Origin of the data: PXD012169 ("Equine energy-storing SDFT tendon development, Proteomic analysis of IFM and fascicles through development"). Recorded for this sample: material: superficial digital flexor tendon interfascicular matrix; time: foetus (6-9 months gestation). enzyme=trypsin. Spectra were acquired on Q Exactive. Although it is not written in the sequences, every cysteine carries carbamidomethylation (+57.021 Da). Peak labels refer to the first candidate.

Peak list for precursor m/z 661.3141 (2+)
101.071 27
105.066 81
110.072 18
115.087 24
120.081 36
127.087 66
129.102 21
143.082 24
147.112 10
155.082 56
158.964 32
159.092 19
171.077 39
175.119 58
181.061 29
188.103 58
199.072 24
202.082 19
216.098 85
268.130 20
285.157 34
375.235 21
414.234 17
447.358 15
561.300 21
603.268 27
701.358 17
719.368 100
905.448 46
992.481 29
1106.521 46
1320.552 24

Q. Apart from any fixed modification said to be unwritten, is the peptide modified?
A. None to report.

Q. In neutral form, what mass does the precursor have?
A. First m/z − 1.00728, then × 2: 1320.614 Da.

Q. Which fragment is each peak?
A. 175.119 -> y1, 375.235 -> y3, 561.300 -> y5, 719.368 -> y7, 905.448 -> y8, 992.481 -> y9, 1106.521 -> y10, 216.098 -> b2, 701.358 -> y7-H2O, 199.072 -> b2-NH3, 188.103 -> a2, 202.082 -> internal NS, 101.071 -> Imm-Q, 159.092 -> Imm-W

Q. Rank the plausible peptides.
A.
- SQNSWGTGESLR 0.99

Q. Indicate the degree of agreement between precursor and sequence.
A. The theoretical m/z is 661.3102, which gives an error of +5.9 ppm.

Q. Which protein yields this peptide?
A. Lamin-B2 (LMNB2, A0A3Q2HU54), residues 550 to 561.